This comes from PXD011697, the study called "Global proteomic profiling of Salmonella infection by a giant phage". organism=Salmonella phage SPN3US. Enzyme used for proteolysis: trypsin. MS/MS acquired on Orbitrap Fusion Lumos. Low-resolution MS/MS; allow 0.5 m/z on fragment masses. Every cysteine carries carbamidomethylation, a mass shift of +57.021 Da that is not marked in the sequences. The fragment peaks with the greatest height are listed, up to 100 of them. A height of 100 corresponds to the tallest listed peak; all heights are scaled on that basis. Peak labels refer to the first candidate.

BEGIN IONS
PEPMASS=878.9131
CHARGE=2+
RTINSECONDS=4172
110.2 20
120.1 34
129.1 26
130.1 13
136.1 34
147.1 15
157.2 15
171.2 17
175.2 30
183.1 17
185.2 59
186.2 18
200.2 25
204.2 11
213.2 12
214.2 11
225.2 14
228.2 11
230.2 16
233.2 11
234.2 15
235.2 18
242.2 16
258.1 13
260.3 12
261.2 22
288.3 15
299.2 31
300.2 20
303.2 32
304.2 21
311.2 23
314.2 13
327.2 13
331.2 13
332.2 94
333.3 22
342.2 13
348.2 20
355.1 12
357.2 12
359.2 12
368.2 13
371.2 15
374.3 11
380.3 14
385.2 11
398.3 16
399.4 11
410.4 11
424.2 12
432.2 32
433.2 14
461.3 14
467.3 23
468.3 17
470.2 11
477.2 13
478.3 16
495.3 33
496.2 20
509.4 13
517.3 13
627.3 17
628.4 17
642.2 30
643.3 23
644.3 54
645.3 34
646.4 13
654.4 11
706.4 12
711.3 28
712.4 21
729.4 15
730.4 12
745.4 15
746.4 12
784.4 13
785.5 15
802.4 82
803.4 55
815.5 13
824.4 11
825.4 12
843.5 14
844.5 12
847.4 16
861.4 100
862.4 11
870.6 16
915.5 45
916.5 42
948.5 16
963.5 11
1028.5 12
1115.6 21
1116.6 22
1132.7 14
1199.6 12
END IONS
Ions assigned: 120.1 [immonium F] | 136.1 [immonium Y] | 157.2 [a2 or y1-H2O] | 175.2 [y1] | 185.2 [b2] | 303.2 [y2] | 314.2 [b3-H2O] | 332.2 [b3] | 432.2 [y3] | 467.3 [a4] | 477.2 [b4-H2O] | 495.3 [b4] | 627.3 [y5-NH3] | 642.2 [b5] | 644.3 [y5] | 711.3 [b6-H2O] | 729.4 [b6] | 745.4 [y6] | 784.4 [y7-H2O] | 802.4 [y7] | 803.4 [y7 isotope] | 815.5 [y14(2+)] | 824.4 [b7-H2O] | 915.5 [y8] | 1028.5 [y9] | 1115.6 [y10]
Leading candidate: (+26.02)-TGFYM(+15.99)SLIGTPDEQR 85% / another sequence or form 15%
Modified residues: an acetaldehyde adduct on the N-terminus and oxidation on M5
Calculated monoisotopic mass: 1755.8138 Da
Precursor mass error: -1.2 ppm
Share of listed intensity explained: 39%
Bonds covered: 13 of 14